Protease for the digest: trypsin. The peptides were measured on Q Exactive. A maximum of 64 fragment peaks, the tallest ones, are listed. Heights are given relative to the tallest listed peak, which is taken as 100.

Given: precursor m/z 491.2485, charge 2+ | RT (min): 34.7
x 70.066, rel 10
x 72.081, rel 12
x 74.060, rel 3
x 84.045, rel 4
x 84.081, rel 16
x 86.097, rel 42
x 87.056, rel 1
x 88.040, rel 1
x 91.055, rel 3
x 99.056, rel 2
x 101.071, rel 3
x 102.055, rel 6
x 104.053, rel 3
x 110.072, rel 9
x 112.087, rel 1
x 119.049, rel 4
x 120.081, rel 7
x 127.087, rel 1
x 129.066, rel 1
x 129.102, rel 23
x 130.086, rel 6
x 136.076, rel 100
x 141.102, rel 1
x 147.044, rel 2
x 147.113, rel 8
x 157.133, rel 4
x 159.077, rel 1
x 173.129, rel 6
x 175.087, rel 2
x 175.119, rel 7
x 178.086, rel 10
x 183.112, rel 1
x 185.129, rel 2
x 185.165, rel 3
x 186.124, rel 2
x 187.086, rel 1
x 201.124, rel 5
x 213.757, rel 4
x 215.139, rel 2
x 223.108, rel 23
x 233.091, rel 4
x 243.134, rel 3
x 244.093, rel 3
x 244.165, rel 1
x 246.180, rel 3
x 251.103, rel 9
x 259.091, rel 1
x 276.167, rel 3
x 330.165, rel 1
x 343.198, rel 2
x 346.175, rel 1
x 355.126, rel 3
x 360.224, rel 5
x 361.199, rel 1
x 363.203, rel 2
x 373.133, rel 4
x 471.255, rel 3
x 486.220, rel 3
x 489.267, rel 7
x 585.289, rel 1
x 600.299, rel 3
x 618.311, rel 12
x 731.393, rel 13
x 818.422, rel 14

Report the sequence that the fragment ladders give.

With a charge of 2+, the precursor at m/z 491.2485 amounts to 980.482 Da as a neutral molecule.

y series read C-terminus first; origin at water plus a proton (19.018):
y1 147.113: +128.095 = K
y2 246.180: +99.067 = V
y3 360.224: +114.044 = N
y4 489.267: +129.043 = E
y5 618.311: +129.044 = E
y6 731.393: +113.082 = L/I
y7 818.422: +87.029 = S
Delta (MH+ - last y): 163.07 = Y

matched_peptide = YSLEENVK; calculated_mass = 980.481 Da. The masses do not tell L from I, so that choice is not read from the ladders.

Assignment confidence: 0.99
Peak assignments:
72.081  immonium V
84.045  immonium E-H2O
84.081  immonium K-NH3
86.097  immonium L/I
87.056  immonium N
102.055  immonium E
129.102  y1-H2O
130.086  y1-NH3
136.076  immonium Y
147.113  y1
173.129  int SL-CO
183.112  int SL-H2O
201.124  int SL
215.139  int LE-CO
223.108  a2
233.091  b2-H2O
243.134  int LE
244.093  int EN
246.180  y2
251.103  b2
259.091  int EE
330.165  int SLE
343.198  y3-NH3
346.175  b3-H2O
355.126  int EEN-H2O
360.224  y3
373.133  int EEN
471.255  y4-H2O
486.220  int LEEN
489.267  y4
600.299  y5-H2O
618.311  y5
731.393  y6
818.422  y7